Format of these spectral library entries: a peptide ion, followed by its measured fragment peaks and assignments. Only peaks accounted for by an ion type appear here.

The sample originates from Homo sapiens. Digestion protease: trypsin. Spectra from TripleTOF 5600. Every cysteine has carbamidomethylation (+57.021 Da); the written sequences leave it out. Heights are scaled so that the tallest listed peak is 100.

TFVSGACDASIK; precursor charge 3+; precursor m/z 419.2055
{693.3316, 100} "y6";{533.3010, 94} "y5";{492.2522, 62} "b5";{221.1265, 51} "a2";
{249.1258, 40} "b2";{545.2780, 40} "b6-H2O";{86.0944, 32} "L/I immonium";{347.2325, 30} "y3";
{474.2276, 29} "b5-H2O";{347.1660, 26} "y6++";{147.1100, 25} "y1";{276.0654, 25} "int CD";
{563.2891, 23} "b6";{504.2587, 18} "y10++";{446.2027, 14} "y9-NH3++";{821.3730, 14} "y8";
{260.1933, 13} "y2";{130.0851, 12} "y1-NH3";{454.7141, 12} "y9++"
How sure: 0.99

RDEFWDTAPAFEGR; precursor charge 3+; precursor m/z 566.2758
{676.3477, 100} "y6";{849.3442, 29} "b6";{932.4078, 27} "b7-H2O";{734.3389, 26} "b5";
{1021.4528, 26} "b8";{579.2943, 23} "y5";{950.4089, 18} "b7";{561.2842, 17} "y5-H2O";
{401.1797, 17} "b3";{338.6786, 15} "y6++";{508.2553, 14} "y4";{373.1877, 12} "a3";
{548.2422, 11} "b4";{724.3240, 11} "b12-H2O++";{120.0792, 9} "F immonium";{175.1174, 9} "y1"
How sure: 0.90

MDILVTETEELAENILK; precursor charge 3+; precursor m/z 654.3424
{687.3998, 100} "y6";{929.5402, 78} "y8";{800.4827, 65} "y7";{616.3621, 58} "y5";
{473.2391, 52} "b4";{487.3227, 47} "y4";{885.4260, 23} "b8-H2O";{673.3639, 23} "b6";
{903.4361, 23} "b8";{735.8810, 19} "y13-H2O++"
How sure: 0.99

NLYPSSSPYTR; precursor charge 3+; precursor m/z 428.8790
{536.2905, 100} "y4";{136.0762, 69} "Y immonium";{86.0976, 45} "L/I immonium";{439.2313, 38} "y3";
{797.3794, 33} "y7";{200.1402, 31} "a2";{623.3121, 27} "y5";{391.1974, 27} "b3";
{276.1652, 26} "y2";{312.1616, 21} "y5++";{175.1165, 18} "y1";{268.6487, 18} "y4++"
How sure: 0.99

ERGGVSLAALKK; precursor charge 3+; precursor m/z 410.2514
{530.3686, 100} "y5";{586.2986, 67} "b6";{459.3340, 44} "y4";{499.2632, 36} "b5";
{699.3841, 34} "b7";{568.2880, 33} "b6-H2O";{201.1231, 25} "int SL";{471.2742, 19} "a5";
{86.0984, 17} "L/I immonium";{558.3007, 13} "a6";{293.6539, 13} "b6++";{730.4772, 13} "y7";
{129.1026, 13} "y1-H2O";{275.2090, 12} "y2";{770.4223, 11} "b8";{365.7397, 10} "y7++";
{242.1886, 9} "int LK";{265.6892, 8} "y5++";{147.1138, 8} "y1";{841.4662, 7} "b9";
{350.1902, 6} "b7++";{322.2321, 5} "y6++";{400.1951, 5} "b4";{643.4494, 5} "y6"
How sure: 0.99